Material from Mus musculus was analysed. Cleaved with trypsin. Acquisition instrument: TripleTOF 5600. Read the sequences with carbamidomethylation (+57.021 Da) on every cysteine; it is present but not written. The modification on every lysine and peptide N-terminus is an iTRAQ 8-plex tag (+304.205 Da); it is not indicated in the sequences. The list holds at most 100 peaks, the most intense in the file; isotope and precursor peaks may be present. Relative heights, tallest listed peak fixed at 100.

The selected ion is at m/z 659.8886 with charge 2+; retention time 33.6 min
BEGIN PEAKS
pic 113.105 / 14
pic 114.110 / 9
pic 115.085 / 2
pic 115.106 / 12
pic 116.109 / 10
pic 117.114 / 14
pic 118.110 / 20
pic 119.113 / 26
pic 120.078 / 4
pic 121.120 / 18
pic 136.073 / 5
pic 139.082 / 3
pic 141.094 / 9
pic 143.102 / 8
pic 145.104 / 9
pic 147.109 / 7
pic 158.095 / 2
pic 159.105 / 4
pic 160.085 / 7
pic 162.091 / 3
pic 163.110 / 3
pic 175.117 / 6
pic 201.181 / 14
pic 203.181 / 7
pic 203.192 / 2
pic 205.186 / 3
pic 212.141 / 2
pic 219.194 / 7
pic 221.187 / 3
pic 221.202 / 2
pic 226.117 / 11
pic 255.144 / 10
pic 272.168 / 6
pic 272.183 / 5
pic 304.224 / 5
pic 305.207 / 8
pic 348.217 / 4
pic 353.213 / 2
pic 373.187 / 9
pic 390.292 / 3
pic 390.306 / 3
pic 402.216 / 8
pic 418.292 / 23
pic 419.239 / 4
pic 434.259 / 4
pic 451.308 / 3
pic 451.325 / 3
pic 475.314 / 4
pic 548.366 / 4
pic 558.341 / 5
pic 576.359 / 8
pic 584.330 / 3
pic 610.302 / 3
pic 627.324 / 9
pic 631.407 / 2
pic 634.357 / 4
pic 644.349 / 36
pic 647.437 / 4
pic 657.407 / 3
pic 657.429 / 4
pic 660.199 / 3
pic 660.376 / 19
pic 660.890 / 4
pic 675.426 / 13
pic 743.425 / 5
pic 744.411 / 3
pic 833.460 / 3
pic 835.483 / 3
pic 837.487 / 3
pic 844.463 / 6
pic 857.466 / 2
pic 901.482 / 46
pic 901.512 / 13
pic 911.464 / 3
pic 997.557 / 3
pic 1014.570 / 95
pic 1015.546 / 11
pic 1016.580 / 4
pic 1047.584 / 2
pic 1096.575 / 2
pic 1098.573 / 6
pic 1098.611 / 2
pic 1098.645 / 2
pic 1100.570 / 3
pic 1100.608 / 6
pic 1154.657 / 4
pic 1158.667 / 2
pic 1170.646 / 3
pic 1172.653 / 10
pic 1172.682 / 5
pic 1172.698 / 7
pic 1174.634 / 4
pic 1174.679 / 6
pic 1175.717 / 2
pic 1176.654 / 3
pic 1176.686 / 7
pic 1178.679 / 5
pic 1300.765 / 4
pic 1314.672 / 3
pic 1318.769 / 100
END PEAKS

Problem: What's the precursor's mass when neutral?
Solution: 1317.763 Da, found by subtracting 1.00728 from the m/z and multiplying the difference by 2.

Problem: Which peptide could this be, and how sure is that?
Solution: {"LGTVPQFPR": 0.99}

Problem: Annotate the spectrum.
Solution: 113.105 reporter | 114.110 reporter | 115.106 reporter | 116.109 reporter | 117.114 reporter | 118.110 reporter | 119.113 reporter | 121.120 reporter | 158.095 y1-NH3 | 175.117 y1 | 255.144 y2-NH3 | 272.168 y2 | 305.207 intact tag | 373.187 int PQF | 390.306 a1 | 402.216 y3-NH3 | 418.292 b1 | 419.239 y3 | 475.314 b2 | 548.366 a3 | 558.341 b3-H2O | 576.359 b3 | 627.324 y5-NH3 | 644.349 y5 | 647.437 a4 | 657.429 b4-H2O | 675.426 b4 | 743.425 y6 | 844.463 y7 | 901.482 y8 | 1318.769 p

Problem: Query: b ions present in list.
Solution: b1, b2, b3 and b4.

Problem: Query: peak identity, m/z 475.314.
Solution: Ion b2 is the peak at m/z 475.314: the first 2 residues (LG), charge 1+.

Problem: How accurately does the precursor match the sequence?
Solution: Computed m/z 659.8929, giving -6.5 ppm error.

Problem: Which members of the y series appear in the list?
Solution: y1, y2, y3, y5, y6, y7 and y8.